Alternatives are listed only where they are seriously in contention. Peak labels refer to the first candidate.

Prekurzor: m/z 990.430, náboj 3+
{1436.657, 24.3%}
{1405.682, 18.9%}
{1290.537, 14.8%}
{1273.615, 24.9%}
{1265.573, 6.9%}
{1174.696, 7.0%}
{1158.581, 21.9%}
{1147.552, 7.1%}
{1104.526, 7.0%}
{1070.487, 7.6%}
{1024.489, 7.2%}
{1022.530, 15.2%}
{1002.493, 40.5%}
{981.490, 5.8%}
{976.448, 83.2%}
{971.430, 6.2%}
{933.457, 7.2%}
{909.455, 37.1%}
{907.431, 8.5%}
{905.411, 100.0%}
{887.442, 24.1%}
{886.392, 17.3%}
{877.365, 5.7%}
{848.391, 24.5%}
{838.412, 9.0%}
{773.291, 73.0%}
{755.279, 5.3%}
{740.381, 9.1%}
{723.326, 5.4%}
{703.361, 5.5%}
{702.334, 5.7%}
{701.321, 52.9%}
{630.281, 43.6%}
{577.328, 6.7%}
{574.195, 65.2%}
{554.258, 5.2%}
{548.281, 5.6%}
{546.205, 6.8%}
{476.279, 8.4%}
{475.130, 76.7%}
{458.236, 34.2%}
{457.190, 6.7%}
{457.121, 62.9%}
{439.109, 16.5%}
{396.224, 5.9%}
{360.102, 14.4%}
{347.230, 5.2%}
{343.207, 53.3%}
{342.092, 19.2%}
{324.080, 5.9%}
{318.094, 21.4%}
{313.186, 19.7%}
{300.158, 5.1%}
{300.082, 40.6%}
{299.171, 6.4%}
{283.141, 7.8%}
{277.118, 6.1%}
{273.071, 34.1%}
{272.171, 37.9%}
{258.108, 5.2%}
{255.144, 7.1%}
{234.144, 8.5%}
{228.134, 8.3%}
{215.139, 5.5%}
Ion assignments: 272.17 is y2 +PR; 343.21 is y3 +A; 458.24 is y4 +D; 630.28 is y6 +GD; 701.32 is y7 +A; 848.39 is y8 +F; 905.41 is y9 +G; 976.45 is y10 +A; 255.14 is y2-NH3; 342.09 is int. DED-H2O; 360.10 is int. DED
Proposed sequence: [+42.0106]-C[+57.0215]DEDVAALVIDNGSGM[+15.9949]C[+57.0215]KAGFAGDDAPR
Confidence: 90%
Mods: acetylation on the N-terminus, carbamidomethylation on C1, oxidation on M16 and carbamidomethylation on C17
Elemental formula: C120H189N35O47S3
Calculated monoisotopic mass: 2968.2637 Da
Protein: Cytoplasmic actin (DPMN_085242, O76784)
Location: 2-29
Residues the ladder does not order: C1-K18, G23-D24, P27-R28

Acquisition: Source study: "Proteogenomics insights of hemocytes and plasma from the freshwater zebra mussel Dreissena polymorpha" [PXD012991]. The specimen is from Dreissena polymorpha. Digestion of the proteins employed trypsin. MS used: Q Exactive.